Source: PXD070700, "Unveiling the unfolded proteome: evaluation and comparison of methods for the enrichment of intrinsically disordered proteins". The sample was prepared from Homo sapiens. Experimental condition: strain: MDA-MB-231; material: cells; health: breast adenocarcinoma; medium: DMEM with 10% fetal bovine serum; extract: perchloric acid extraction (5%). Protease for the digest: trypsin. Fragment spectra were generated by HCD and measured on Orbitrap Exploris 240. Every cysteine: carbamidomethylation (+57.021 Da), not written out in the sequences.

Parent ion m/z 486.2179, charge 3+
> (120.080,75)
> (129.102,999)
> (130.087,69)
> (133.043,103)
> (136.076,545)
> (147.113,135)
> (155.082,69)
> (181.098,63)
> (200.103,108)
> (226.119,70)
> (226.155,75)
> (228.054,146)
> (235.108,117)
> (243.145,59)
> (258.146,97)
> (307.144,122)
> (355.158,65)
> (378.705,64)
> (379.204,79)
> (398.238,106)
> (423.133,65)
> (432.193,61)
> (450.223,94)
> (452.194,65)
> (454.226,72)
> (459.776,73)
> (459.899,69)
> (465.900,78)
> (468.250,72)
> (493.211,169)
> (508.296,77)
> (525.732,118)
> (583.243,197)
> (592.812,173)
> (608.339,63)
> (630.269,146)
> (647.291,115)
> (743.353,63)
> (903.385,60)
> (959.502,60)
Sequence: YKDFCIHGECK
How sure: secure
Other possibilities: n/a
Mass error: +3.0 ppm; Backbone bonds with an ion: 9 of 10; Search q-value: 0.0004; From protein: Proheparin-binding EGF-like growth factor (HBEGF, Q99075); Organism: Homo sapiens; Measured neutral mass: 1455.632 Da
Interpreted peaks: 129.102 = y(1)-H2O | 136.076 = Imm-Y | 583.243 = y(9)(2+) | 493.211 = y(4) | 630.269 = y(5) | 147.113 = y(1) | 307.144 = y(2) | 525.732 = y(8)(2+) | 647.291 = y(10)(2+) | 133.043 = Imm-C(cam) | 379.204 = a(3) | 120.080 = Imm-F | 130.087 = y(1)-NH3 | 452.194 = y(7)(2+) | 423.133 = internal-DFC | 743.353 = y(6) | 903.385 = y(7)